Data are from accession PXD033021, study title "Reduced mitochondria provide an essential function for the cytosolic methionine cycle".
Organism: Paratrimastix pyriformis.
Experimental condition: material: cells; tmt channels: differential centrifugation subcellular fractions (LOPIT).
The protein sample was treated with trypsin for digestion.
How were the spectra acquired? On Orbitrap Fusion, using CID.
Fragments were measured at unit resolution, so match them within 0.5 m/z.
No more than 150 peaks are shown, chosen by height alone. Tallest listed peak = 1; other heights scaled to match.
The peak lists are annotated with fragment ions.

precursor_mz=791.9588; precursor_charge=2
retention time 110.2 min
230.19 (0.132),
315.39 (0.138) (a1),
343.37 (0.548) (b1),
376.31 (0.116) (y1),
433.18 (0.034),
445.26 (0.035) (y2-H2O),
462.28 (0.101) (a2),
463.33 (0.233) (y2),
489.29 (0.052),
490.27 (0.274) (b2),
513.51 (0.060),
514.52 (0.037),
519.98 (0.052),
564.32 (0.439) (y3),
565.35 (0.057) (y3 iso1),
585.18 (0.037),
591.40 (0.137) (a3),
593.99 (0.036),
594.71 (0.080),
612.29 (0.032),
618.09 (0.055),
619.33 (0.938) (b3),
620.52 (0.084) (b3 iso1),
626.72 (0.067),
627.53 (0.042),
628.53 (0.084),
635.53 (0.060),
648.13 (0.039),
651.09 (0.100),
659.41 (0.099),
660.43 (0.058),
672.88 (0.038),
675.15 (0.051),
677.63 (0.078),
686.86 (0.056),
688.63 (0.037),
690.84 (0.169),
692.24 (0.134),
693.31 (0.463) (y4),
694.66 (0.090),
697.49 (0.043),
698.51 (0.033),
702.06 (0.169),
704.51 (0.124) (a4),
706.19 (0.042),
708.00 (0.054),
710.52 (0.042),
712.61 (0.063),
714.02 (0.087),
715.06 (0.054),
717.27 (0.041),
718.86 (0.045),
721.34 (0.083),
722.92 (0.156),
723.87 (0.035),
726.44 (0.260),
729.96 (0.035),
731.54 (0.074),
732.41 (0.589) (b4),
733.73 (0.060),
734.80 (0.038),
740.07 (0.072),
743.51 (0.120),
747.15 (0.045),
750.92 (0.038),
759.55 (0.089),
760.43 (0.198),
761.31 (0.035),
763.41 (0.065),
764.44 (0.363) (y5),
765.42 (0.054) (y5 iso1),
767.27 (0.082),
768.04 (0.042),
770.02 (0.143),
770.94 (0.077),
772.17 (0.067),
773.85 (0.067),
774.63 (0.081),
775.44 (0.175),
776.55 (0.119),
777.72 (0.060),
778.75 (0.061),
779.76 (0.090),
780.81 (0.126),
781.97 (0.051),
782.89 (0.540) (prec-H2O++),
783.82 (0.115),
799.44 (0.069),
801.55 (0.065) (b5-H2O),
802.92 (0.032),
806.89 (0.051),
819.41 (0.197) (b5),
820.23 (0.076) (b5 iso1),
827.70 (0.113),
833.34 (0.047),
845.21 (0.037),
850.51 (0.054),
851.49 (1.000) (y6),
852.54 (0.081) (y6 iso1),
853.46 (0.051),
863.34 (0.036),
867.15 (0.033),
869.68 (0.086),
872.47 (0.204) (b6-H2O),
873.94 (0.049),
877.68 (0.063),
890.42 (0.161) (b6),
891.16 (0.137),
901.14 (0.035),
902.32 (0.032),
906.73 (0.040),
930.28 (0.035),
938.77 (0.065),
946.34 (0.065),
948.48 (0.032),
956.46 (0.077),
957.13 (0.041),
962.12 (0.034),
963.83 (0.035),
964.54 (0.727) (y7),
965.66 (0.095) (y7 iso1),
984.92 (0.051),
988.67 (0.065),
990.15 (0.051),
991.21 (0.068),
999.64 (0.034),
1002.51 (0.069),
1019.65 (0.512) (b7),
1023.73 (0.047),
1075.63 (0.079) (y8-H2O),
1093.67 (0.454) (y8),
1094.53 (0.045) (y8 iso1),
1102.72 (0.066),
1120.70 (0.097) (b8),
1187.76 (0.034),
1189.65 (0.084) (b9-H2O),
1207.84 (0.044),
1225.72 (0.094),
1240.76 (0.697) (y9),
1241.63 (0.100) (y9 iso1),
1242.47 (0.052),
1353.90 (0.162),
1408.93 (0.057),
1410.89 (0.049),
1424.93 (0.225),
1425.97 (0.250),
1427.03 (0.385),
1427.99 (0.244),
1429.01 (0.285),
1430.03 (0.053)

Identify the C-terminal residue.
K, lysine.

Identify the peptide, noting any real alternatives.
[TMT6plex]-LFEISAETSK[TMT6plex]
Reliability: almost certain

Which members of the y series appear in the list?
y1, y2, y3, y4, y5, y6, y7, y8 and y9.